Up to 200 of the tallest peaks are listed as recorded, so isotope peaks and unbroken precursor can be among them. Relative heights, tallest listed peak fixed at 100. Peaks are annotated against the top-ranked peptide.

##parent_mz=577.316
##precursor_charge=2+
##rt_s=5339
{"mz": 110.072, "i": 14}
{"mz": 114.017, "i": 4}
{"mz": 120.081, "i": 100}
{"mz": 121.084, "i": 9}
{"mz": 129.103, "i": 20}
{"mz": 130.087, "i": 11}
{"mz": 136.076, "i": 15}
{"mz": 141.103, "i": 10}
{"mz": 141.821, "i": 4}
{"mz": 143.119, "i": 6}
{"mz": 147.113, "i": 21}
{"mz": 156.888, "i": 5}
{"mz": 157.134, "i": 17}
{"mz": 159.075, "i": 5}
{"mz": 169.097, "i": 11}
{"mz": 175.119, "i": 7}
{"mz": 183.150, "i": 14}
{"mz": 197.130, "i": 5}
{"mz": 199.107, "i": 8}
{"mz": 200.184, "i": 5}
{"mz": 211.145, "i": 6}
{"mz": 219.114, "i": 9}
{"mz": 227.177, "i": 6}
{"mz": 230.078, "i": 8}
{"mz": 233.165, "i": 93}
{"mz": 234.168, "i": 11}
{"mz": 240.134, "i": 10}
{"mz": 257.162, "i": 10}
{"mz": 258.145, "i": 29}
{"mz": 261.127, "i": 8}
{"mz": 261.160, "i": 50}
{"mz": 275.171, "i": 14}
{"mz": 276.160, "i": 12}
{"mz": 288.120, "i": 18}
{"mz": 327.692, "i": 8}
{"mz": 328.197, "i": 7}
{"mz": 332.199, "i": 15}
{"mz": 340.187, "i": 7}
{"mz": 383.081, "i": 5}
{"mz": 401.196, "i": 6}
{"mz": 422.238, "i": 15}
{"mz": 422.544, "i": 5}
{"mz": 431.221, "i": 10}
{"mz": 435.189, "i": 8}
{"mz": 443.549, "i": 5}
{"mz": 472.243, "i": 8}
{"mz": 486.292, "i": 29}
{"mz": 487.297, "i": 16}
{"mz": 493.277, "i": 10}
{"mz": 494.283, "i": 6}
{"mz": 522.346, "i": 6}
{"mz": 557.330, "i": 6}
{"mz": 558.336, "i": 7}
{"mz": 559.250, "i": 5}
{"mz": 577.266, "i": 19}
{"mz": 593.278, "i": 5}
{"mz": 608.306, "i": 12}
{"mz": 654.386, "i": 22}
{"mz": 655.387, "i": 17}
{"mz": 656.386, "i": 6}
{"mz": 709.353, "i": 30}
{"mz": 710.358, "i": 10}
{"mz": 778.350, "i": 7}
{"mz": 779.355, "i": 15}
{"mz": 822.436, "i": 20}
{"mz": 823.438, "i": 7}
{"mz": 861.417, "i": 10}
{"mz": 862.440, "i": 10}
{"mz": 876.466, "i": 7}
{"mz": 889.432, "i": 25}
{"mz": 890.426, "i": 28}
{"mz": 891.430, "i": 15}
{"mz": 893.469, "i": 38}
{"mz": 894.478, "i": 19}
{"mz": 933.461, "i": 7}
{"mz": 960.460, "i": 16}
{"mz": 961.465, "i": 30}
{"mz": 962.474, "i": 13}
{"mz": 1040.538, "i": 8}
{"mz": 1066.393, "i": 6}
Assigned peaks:
ion	m/z
y1+ +K	147.113
y2+ +Q	275.171
y3+ +F	422.238
y4+ +A	493.277
y5+ +D	608.306
y6+ +T	709.353
y7+ +I	822.436
y8+ +A	893.469
y9+ +F	1040.538
b2+ +LF	261.160
b3+ +A	332.199
y1-H2O+	129.103
y1-NH3+	130.087
y2-H2O+	257.162
y2-NH3+	258.145
a2+	233.165
int. FA	219.114
int. TDA	288.120
int. TDAF	435.189
imm. F	120.081
imm. F M+1	121.084
a2+ M+1	234.168
y4+ M+1	494.283
y6+ M+1	710.358
y7+ M+1	823.438
y8+ M+1	894.478
Putative IDs:
  LFAITDAFQK (confidence 0.99)
PTMs: none | Calculated mass: 1152.6179 Da | Matched intensity: 51% | Protein match: Collagen alpha-1(XV) chain (COL15A1, P39059) | Location: 107-116 | Organism: Homo sapiens | Precursor neutral mass: 1152.617 Da | Residues the ladder does not order: none

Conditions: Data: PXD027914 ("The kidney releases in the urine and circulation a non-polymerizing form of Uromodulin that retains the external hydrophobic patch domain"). Sampled organism(s): Homo sapiens. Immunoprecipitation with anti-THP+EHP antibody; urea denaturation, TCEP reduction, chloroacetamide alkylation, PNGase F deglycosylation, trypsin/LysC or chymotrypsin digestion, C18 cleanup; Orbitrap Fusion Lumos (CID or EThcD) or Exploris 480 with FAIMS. Recorded for this sample: material: urine; method: Orbitrap Exploris 480, FAIMS 3 compensation voltages, 180 min gradient. The protease used was trypsin. Fragmentation used: HCD.